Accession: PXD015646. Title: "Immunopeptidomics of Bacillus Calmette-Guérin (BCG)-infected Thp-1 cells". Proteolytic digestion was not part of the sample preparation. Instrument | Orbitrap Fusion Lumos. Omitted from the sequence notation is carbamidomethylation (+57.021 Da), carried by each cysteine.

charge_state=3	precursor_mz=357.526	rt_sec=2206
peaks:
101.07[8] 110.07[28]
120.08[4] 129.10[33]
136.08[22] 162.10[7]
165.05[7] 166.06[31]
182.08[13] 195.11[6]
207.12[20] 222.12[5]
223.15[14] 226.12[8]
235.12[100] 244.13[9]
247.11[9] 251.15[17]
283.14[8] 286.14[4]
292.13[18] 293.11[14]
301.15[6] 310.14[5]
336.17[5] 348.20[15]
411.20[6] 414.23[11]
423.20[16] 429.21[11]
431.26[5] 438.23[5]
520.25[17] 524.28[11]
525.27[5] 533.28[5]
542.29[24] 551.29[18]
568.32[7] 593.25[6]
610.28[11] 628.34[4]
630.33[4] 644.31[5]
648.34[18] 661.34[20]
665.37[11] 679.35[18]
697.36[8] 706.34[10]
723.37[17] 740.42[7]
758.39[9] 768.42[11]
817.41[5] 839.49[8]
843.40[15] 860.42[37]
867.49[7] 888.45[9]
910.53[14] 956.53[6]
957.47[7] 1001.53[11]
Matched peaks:
y1	182.08
y2	310.14
y3	438.23
y5	610.28
y6	723.37
y7	860.42
b3	348.20
y2-H2O	292.13
y2-NH3	293.11
y5-NH3	593.25
y6-NH3	706.34
y7-NH3	843.40
internal-LGD	286.14
internal-GDK	301.15
internal-LGDK	414.23
internal-HLGD	423.20
internal-GDKQ	429.21
internal-PHLGD	520.25
internal-PHLGDK	648.34
imm(Q)	101.07
imm(H)	110.07
imm(Y)	136.08
Suggested sequence: IPHLGDKQY (very strong)
Modified residues: none | Calculated monoisotopic mass: 1069.5556 Da | Intensity explained: 37% | Backbone bonds with an ion: 6 of 8 | Residues the ladder does not order: I1-P2, G5-D6